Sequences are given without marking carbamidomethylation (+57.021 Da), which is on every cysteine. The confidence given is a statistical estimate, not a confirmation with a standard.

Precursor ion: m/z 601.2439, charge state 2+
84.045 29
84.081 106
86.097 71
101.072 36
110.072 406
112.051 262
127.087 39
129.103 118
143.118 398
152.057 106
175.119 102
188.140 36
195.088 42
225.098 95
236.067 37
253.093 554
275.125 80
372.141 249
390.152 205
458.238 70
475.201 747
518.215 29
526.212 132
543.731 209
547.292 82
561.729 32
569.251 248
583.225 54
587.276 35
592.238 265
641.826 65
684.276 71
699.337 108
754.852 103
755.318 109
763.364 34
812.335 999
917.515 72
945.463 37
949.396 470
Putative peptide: DHHGAN(+0.98)FSCR (99%)
Modifications: deamidation on N6
Theoretical neutral mass: 1200.4731 Da
Intensity explained: 70%
Taxon: Homo sapiens
Measured neutral mass: 1200.473 Da
Stretches of unproven order: F7-C9
Interpreted peaks:
84.045 29 <?>
84.081 106 <?>
86.097 71 <?>
101.072 36 <?>
110.072 406 <immonium H>
112.051 262 <?>
127.087 39 <?>
129.103 118 <?>
143.118 398 <?>
152.057 106 <?>
175.119 102 <y1>
188.140 36 <?>
195.088 42 <HG internal>
225.098 95 <a2>
236.067 37 <?>
253.093 554 <b2>
275.125 80 <HH internal>
372.141 249 <b3-H2O>
390.152 205 <b3>
458.238 70 <?>
475.201 747 <y8 2+>
518.215 29 <b5>
526.212 132 <?>
543.731 209 <y9 2+>
547.292 82 <?>
561.729 32 <?>
569.251 248 <y4>
583.225 54 <?>
587.276 35 <?>
592.238 265 <prec-H2O 2+>
641.826 65 <?>
684.276 71 <y5>
699.337 108 <?>
754.852 103 <?>
755.318 109 <y6>
763.364 34 <?>
812.335 999 <y7>
917.515 72 <?>
945.463 37 <?>
949.396 470 <y8>

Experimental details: Species: Homo sapiens. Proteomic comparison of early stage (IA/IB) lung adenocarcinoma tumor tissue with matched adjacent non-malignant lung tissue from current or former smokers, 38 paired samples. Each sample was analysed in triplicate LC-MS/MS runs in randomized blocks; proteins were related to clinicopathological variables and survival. Experimental condition: material: lung tissue; clinical group: adjacent non-malignant lung tissue; method: nanoLC-MS/MS, Q Exactive Plus, data-dependent, label-free. Proteins were subjected to digestion with trypsin. Fragmentation by HCD.